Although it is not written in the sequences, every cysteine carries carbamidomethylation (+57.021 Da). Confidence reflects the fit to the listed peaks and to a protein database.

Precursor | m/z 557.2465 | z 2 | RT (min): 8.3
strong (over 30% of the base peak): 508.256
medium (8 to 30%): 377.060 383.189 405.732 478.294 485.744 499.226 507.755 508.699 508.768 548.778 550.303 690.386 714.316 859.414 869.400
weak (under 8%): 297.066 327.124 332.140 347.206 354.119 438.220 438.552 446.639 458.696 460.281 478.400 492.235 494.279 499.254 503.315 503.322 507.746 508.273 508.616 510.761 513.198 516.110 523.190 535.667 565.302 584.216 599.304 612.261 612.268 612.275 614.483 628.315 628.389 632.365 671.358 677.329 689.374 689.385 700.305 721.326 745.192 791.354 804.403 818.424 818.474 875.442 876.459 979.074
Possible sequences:
  S[+79.9663]AGEGEVEKK (confidence 99%)
Modified residues: phosphorylation on S1
Monoisotopic mass: 1112.4751 Da
Error: +3.0 ppm
Share of listed intensity explained: 34%
Cleavages seen: 5 of 9
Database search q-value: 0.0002
Organism: Homo sapiens
Observed mass: 1112.478 Da
What each peak is: 508.256: precursor-H3PO4 2+, 869.400: b9-H3PO4, 818.424: y7, 513.198: b6-H3PO4, 612.261: b7-H3PO4, 503.322: y4, 875.442: y8, 327.124: b4-H3PO4, 689.385: y6, 632.365: y5, 438.220: y8 2+

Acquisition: Sample organism: Homo sapiens. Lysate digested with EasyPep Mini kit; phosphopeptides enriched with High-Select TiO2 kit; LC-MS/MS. Experimental condition: strain: HEK293T; material: cell lysate; extract: TiO2 phosphopeptide enrichment. The enzyme used for digestion was trypsin.